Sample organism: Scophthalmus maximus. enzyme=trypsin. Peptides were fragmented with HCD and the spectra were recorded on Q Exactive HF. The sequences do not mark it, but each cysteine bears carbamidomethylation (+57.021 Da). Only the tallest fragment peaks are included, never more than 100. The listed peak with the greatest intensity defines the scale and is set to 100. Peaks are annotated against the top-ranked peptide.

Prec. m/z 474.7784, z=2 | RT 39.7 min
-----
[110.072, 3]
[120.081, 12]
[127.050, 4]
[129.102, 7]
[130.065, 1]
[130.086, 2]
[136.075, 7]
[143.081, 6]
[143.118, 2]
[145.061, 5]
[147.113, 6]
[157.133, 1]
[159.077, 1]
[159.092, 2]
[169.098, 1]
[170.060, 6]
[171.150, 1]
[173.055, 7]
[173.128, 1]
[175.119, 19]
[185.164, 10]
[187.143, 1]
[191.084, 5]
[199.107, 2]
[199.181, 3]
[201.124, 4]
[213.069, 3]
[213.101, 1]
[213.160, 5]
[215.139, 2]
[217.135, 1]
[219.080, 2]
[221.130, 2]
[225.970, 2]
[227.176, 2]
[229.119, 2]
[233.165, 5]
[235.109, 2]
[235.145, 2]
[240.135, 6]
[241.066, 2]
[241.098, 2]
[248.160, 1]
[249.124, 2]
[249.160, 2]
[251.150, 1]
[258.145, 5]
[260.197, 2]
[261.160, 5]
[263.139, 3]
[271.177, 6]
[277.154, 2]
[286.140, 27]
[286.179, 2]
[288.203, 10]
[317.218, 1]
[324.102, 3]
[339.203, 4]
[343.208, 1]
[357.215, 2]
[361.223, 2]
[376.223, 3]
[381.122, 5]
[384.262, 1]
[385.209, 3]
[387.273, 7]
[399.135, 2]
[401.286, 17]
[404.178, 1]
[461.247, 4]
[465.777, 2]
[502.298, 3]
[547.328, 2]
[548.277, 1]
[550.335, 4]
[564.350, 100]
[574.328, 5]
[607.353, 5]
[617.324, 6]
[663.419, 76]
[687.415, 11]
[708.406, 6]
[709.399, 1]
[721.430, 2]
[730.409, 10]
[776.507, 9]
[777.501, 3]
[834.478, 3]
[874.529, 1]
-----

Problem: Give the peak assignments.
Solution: immonium Y = 136.075, a2 = 145.061, b2 = 173.055, y1 = 175.119, int. IV-CO = 185.164, int. II-CO = 199.181, int. DI-CO = 201.124, int. IV = 213.160, int. II = 227.176, int. DI = 229.119, int. VY-CO = 235.145, int. YI-CO = 249.160, a3 = 258.145, int. VY = 263.139, y2-NH3 = 271.177, int. YI = 277.154, b3 = 286.140, y2 = 288.203, a4 = 357.215, int. IVY = 376.223, y3-NH3 = 384.262, b4 = 385.209, y3 = 401.286, precursor-H2O²⁺ = 465.777, y4-NH3 = 547.328, b5 = 548.277, y4 = 564.350, y5 = 663.419, y6 = 776.507

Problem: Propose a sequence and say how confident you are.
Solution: GDIVYIIR
Chance of being right: 0.99
Alternative assignments: none close

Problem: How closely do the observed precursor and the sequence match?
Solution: By calculation the m/z is 474.7793, which means an error of -1.9 ppm.

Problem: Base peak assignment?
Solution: Peak m/z 564.350 -> y4: the last 4 residues (YIIR), charge 1+.